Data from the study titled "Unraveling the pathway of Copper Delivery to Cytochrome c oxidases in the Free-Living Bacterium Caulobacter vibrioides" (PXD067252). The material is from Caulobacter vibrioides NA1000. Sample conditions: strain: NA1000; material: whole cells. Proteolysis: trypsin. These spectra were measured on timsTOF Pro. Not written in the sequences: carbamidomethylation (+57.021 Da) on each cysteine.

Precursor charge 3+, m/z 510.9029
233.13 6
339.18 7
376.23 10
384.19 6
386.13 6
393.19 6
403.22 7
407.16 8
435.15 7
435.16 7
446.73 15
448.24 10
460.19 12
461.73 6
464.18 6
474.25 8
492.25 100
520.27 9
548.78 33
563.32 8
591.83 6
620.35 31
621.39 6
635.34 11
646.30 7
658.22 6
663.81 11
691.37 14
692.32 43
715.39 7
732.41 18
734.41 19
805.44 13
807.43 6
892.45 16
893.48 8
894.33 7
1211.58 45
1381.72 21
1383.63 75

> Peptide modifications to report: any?
No, none.

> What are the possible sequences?
FGDDGFSNAKPYGR, 0.99

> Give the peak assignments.
y4 at 492.25, y13 at 1383.63, y11 at 1211.58, y13++ at 692.32, y10++ at 548.78, y5 at 620.35, y8 at 892.45, y8++ at 446.73, y7 at 805.44, y12++ at 663.81, y9++ at 520.27, y4-H2O at 474.25, b4 at 435.15, y7++ at 403.22, b9-NH3 at 894.33

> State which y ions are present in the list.
y4, y5, y7, y8, y9, y10, y11, y12 and y13.

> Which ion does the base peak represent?
At m/z 492.25: y4, corresponding to the last 4 residues (PYGR), charge 1+.